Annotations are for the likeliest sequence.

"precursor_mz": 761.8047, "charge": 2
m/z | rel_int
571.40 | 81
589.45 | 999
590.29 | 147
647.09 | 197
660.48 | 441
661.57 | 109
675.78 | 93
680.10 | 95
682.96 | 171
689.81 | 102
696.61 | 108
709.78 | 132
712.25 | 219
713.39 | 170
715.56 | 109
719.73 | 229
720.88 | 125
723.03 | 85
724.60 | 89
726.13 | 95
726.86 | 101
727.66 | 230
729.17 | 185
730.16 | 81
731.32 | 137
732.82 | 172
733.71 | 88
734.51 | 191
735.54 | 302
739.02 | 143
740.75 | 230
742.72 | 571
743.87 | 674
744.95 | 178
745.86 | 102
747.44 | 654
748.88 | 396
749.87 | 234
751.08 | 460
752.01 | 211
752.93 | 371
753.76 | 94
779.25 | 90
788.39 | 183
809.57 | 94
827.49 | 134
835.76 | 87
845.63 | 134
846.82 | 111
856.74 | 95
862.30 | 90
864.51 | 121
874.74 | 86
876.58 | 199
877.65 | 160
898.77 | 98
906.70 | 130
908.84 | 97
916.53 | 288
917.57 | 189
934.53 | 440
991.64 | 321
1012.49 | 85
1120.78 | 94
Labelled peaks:
  589.45 y5
  660.48 y6
  747.44 y7
  876.58 y8
  991.64 y9
  1120.78 y10
  934.53 b9
  916.53 b9-H2O
  752.93 precursor-H2O 2+
  590.29 y5 isotope
  661.57 y6 isotope
  917.57 b9-H2O isotope
Best match: GTDEEDESAPSEEK
Certainty: 99%
Could also be: none in contention
Modified residues: none; Formula: C59H91N15O32; Explained intensity: 33%; Bonds covered: 6 of 13; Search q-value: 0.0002; Residues the ladder does not order: G1-E4, P10-K14

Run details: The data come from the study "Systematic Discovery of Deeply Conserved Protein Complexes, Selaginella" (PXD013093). Sample: Selaginella moellendorffii. The digest was prepared with trypsin. Note that the instrument was Orbitrap Fusion Lumos. Fragment tolerance: 0.5 m/z.